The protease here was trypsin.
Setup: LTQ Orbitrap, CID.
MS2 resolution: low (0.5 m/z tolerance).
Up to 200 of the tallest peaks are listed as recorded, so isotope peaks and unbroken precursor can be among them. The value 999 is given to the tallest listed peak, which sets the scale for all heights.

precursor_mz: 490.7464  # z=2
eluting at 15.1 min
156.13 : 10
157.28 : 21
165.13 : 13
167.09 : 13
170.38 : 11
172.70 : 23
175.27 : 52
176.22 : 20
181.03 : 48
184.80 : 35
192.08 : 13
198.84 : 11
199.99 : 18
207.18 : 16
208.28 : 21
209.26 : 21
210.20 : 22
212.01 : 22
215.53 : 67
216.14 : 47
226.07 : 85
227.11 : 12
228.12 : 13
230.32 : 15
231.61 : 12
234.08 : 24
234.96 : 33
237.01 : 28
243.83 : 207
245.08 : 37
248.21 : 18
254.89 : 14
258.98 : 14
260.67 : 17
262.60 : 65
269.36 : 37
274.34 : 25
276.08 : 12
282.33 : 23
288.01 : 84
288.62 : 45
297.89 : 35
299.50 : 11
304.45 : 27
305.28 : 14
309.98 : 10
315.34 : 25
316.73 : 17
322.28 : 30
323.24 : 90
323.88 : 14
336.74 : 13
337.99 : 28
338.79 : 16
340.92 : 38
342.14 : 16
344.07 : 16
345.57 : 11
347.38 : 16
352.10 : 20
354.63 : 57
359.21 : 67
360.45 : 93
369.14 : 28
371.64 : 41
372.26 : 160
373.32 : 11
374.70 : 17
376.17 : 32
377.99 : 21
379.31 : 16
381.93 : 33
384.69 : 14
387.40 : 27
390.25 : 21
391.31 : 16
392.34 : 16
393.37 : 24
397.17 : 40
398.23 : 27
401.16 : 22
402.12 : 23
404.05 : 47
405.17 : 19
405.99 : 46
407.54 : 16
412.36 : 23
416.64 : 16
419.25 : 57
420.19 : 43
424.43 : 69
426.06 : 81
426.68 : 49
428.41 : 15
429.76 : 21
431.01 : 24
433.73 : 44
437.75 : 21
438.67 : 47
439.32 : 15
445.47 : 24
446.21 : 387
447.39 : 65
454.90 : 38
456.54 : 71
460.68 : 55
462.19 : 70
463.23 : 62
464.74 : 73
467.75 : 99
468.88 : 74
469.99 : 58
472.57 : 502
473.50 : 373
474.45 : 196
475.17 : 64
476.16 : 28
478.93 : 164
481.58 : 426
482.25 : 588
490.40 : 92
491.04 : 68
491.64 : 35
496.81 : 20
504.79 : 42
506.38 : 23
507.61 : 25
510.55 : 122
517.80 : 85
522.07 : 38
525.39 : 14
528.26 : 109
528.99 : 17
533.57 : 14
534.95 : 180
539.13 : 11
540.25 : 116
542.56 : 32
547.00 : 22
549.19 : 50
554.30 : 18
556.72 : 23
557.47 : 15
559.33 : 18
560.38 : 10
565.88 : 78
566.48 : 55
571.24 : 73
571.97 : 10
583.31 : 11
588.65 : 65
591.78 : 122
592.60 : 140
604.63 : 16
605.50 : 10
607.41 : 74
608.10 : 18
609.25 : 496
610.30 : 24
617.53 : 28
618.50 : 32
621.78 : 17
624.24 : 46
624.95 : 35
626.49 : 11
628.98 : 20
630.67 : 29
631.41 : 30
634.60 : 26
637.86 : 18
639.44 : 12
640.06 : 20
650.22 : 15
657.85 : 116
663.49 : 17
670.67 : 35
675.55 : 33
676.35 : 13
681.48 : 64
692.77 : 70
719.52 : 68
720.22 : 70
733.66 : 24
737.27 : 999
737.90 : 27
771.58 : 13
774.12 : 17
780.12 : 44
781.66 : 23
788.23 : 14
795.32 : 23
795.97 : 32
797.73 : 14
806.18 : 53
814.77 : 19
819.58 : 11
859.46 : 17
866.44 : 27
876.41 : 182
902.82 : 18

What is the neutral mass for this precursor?
The neutral mass is 979.478 Da, from (m/z − 1.00728) × 2.

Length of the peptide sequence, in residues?
The peptide has 10 residues.

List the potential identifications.
GGEGATVFSR, probability 0.99

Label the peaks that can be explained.
- b3-H2O, 226.07
- b3, 243.83
- b5, 372.26
- b5 M+1, 373.32
- precursor-H2O^2, 481.58
- y5, 609.25
- y5 M+1, 610.30
- y7, 737.27
- y8, 866.44

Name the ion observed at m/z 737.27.
You are looking at y7 at m/z 737.27, which corresponds to the last 7 residues (GATVFSR), charge 1+.

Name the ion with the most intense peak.
The peak at m/z 737.27 is the ion y7, which here means the last 7 residues (GATVFSR), charge 1+.

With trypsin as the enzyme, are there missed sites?
No missed cleavages.

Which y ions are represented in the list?
y5, y7 and y8.